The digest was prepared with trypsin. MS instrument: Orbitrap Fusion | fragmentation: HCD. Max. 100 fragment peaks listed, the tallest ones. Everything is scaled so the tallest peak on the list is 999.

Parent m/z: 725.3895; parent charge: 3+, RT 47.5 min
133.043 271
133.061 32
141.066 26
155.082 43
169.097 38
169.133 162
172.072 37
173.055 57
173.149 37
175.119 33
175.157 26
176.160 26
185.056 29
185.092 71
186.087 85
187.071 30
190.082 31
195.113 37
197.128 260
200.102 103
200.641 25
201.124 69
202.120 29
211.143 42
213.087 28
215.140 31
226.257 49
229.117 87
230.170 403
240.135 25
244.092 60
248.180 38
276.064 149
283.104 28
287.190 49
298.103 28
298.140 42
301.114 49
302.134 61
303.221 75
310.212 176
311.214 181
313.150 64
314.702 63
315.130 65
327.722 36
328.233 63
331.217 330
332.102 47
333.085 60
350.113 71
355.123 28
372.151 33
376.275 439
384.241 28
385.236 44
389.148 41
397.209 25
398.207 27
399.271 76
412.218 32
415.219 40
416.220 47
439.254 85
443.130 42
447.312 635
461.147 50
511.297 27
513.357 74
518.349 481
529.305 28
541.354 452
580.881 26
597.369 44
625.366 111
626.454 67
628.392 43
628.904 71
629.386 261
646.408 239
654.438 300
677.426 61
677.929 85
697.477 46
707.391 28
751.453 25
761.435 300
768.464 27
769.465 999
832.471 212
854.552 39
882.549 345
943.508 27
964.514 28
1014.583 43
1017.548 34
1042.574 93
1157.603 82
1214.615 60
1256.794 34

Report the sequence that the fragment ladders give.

The precursor m/z of 725.3895 at charge 3+ translates to a neutral mass of 2173.147 Da.

Start at 19.018 (water plus a proton) and follow the y series from the C-terminus:
y1 376.275: +357.257 = K(+229.16)
y2 447.312: +71.037 = A
y3 518.349: +71.037 = A
y4 646.408: +128.059 = Q
y5 761.435: +115.027 = D
y6 832.471: +71.036 = A
y8 1017.548: +185.077 = a gap, perhaps A + N, or G + Q
From the last y ion to the intact peptide (MH+): 1156.61 = unidentified residues

Series: b; read from: N-terminus; start: a proton (1.007):
b1 331.217: +330.210 = T with the terminal +229.16
b3 541.354: +210.137 = a gap, perhaps L/I + P
b4 654.438: +113.084 = L/I
b5 769.465: +115.027 = D
b6 882.549: +113.084 = L/I
b7 1042.574: +160.025 = C(+57.02)
b8 1157.603: +115.029 = D
b9 1214.615: +57.012 = G

Between the cleavages of b 1214.615 and y 832.471, by the precursor mass: 128.08 = Q

Putting the steps together: [TMT6plex]-T<210.137>LDLC[Carbamidomethyl]DGQADQAAK[TMT6plex]. This is not a full sequence. I and L are not distinguished.

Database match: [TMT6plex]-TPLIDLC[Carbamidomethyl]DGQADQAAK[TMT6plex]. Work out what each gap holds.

210.137: PL, 210.137 by calculation
Whole peptide: calculated 2173.145 Da, measured 2173.147.

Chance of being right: 99%
Peak annotations:
ion	m/z
y(1)+	376.275
y(2)+	447.312
y(3)+	518.349
y(4)+	646.408
y(5)+	761.435
y(6)+	832.471
y(8)+	1017.548
b(1)+	331.217
b(3)+	541.354
b(4)+	654.438
b(5)+	769.465
b(6)+	882.549
b(7)+	1042.574
b(8)+	1157.603
b(9)+	1214.615
y(4)-H2O+	628.392
y(4)-NH3+	629.386
y(7)-NH3+	943.508
b(5)-H2O+	751.453
a(1)+	303.221
a(3)+	513.357
a(6)+	854.552
a(7)+	1014.583
int DG	173.055
int GQ	186.087
int AD	187.071
int QA	200.102
int ID-CO	201.124
int PL	211.143
int ID	229.117
int DQ	244.092
int C[Carbamidomethyl]D	276.064
int DGQ	301.114
int QAD	315.130
int C[Carbamidomethyl]DG	333.085
int DGQA	372.151
int DLC[Carbamidomethyl]	389.148
int PLID	439.254
int C[Carbamidomethyl]DGQ	461.147
Imm-C(cam)	133.043
whole tag	230.170